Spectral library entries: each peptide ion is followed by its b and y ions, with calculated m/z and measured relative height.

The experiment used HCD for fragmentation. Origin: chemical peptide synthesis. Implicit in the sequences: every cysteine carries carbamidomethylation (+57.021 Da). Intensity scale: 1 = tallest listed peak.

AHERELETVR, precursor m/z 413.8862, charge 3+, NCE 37
175.12 <0.740> y1
209.10 <0.410> b2
247.63 <0.050> b4++
274.19 <0.130> y2
312.15 <0.080> b5++
338.15 <0.040> b3
368.69 <0.020> b6++
375.24 <0.460> y3
433.21 <0.020> b7++
451.76 <0.320> y7++
504.28 <0.380> y4
516.28 <1.000> y8++
584.81 <0.200> y9++
617.36 <0.200> y5
623.29 <0.040> b5
746.40 <0.170> y6
865.42 <0.020> b7

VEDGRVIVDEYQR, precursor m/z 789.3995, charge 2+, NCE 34
175.12 <0.220> y1
229.12 <0.060> b2
303.18 <0.020> y2
344.15 <0.030> b3
466.24 <0.150> y3
492.26 <0.010> b9++
556.78 <0.010> b10++
557.27 <0.080> b5
589.32 <0.020> y9++
595.28 <0.460> y4
617.83 <1.000> y10++
656.34 <0.020> b6
675.34 <0.260> y11++
710.31 <0.080> y5
739.87 <0.020> y12++
769.42 <0.070> b7
809.38 <0.110> y6
868.49 <0.040> b8
922.46 <0.130> y7
983.52 <0.290> b9
1021.53 <0.110> y8
1112.56 <0.110> b10
1275.62 <0.040> b11
1403.68 <0.030> b12

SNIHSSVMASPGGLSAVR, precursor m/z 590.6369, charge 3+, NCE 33
175.12 <0.080> y1
202.08 <0.050> b2
274.19 <0.020> y2
345.22 <0.040> y3
378.72 <1.000> y8++
422.24 <0.090> y9++
428.70 <0.030> b8++
432.26 <0.200> y4
452.23 <0.100> b4
464.22 <0.020> b9++
507.74 <0.020> b10++
539.26 <0.080> b5
545.34 <0.050> y5
602.36 <0.220> y6
613.29 <0.020> b13++
626.29 <0.080> b6
659.38 <0.610> y7
725.36 <0.210> b7
756.44 <0.810> y8
843.47 <0.130> y9
856.40 <0.200> b8
914.51 <0.060> y10
927.44 <0.160> b9
1014.47 <0.080> b10

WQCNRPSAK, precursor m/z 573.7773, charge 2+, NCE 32
147.11 <0.090> y1
218.15 <0.040> y2
305.18 <0.020> y3
315.15 <0.170> b2
402.23 <0.110> y4
416.71 <0.050> y7++
465.21 <0.020> b7++
475.18 <0.040> b3
480.74 <0.250> y8++
500.72 <0.020> b8++
558.34 <0.030> y5
672.38 <0.120> y6
745.32 <0.070> b5
832.41 <1.000> y7
929.40 <0.020> b7
960.47 <0.280> y8
1000.44 <0.090> b8

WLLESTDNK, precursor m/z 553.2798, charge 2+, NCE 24
261.16 <0.090> y2
300.17 <0.420> b2
376.18 <0.030> y3
403.70 <0.020> y7++
413.25 <0.060> b3
477.23 <0.040> y4
542.30 <0.030> b4
564.26 <0.150> y5
693.30 <0.270> y6
806.39 <1.000> y7
845.40 <0.020> b7
919.47 <0.150> y8

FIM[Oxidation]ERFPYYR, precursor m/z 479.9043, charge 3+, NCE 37
175.12 <0.882> y1
261.16 <0.088> b2
299.65 <0.059> y4++
338.18 <0.177> y2
373.19 <0.059> y5++
408.20 <0.029> b3
451.24 <0.412> y6++
501.25 <0.177> y3
515.76 <0.500> y7++
589.28 <0.735> y8++
598.30 <1.000> y4
645.82 <0.265> y9++
693.34 <0.088> b5
745.37 <0.500> y5

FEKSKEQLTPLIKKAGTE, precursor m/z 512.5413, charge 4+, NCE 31
148.06 <0.443> y1
277.12 <0.443> b2
310.67 <0.033> b5++
317.18 <0.098> y6++
364.53 <0.049> b9+++
373.72 <0.131> y7++
375.20 <0.082> b6++
396.88 <0.016> b10+++
405.21 <0.033> b3
439.22 <0.033> b7++
478.79 <0.606> y9++
492.25 <0.016> b4
495.77 <0.066> b8++
505.26 <0.295> y5
519.31 <0.033> y14+++
529.32 <0.180> y10++
546.29 <0.475> b9++
548.32 <0.279> y15+++
581.35 <0.016> b15+++
591.02 <1.000> y16+++
594.82 <0.164> b10++
620.34 <0.049> b5
633.36 <0.590> y6
634.03 <0.459> b17+++
649.89 <0.082> y12++
651.36 <0.262> b11++
707.90 <0.016> b12++
714.41 <0.098> y13++
746.44 <0.246> y7
778.46 <0.016> y14++
821.97 <0.082> y15++
859.52 <0.033> y8
956.58 <0.180> y9
1091.57 <0.033> b9

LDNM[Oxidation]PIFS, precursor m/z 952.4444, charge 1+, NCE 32
229.12 <0.120> b2
253.12 <0.220> y2
343.16 <1.000> b3
366.20 <0.020> y3
463.26 <0.520> y4
490.20 <0.780> b4
587.25 <0.130> b5
610.29 <0.050> y5
700.33 <0.110> b6
847.40 <0.030> b7

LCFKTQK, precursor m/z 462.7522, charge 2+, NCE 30
147.11 <0.190> y1
274.12 <0.380> b2
275.17 <0.070> y2
376.22 <0.250> y3
406.21 <0.830> y6++
421.19 <0.050> b3
504.31 <0.190> y4
651.38 <1.000> y5
778.39 <0.060> b6
811.41 <0.570> y6